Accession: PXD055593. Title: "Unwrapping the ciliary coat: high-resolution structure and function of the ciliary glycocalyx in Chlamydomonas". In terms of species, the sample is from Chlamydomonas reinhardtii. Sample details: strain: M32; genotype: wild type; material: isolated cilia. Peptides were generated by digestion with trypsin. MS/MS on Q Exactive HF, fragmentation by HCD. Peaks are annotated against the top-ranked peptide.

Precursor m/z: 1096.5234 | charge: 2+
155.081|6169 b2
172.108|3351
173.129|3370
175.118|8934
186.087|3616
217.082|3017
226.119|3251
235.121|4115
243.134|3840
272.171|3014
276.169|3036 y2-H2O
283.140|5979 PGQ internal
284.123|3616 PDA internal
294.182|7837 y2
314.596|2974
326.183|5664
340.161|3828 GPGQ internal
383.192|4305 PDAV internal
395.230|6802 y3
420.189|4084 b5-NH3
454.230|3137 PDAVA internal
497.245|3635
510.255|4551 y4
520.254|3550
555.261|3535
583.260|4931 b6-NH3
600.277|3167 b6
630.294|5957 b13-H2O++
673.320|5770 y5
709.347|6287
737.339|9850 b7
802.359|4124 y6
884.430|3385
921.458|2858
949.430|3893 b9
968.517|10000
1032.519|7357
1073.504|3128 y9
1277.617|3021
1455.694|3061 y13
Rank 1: PGPGQYHPDAVASLEYDTFK
Match confidence: secure, 99%
Mods: none | Formula: C100H142N24O32 | Monoisotopic mass: 2191.0222 Da | Error: +4.6 ppm | Intensity explained: 52% | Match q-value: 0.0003 | Protein match: Uncharacterized protein (CHLRE_09g415650v5, A0A2K3DFZ1) | Location: 378-397 | Taxon: Chlamydomonas reinhardtii | Measured neutral mass: 2191.032 Da | Cleavage: one end was not made by the enzyme | Order not shown by the fragments: P1-G2, P3-Y6, P8-D9, A10-V11, A12-L14, F19-K20